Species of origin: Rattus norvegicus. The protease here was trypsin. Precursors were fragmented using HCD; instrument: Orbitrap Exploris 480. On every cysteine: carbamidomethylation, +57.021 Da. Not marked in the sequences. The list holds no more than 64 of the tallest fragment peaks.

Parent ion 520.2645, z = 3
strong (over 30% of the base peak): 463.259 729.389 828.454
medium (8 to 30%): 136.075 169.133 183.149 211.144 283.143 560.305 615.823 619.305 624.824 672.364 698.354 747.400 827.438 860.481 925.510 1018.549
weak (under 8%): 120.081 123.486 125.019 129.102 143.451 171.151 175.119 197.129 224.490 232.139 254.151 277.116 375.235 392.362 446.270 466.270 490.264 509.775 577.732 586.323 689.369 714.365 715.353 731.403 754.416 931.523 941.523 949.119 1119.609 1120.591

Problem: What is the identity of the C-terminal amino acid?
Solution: R, arginine.

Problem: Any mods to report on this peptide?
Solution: No.

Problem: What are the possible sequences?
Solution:
  YFETSALKEDVTR	confident

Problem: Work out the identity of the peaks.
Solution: F immonium at 120.081, Y immonium at 136.075, y1+ at 175.119, int FE at 277.116, a2+ at 283.143, y3+ at 375.235, y8++ at 466.270, y4+ at 490.264, y9++ at 509.775, y10++ at 560.305, y11-H2O++ at 615.823, y5+ at 619.305, y11++ at 624.824, y12++ at 698.354, y6-H2O+ at 729.389, y6+ at 747.400, y7+ at 860.481, y8+ at 931.523, y9+ at 1018.549, y10+ at 1119.609
Probable co-eluting peptide: IPVGPETLGR, 2+, precursor 519.80. Ions: b2+ at 211.144, y2+ at 232.139, y4+ at 446.270, y6+ at 672.364, y8+ at 828.454, y9+ at 925.510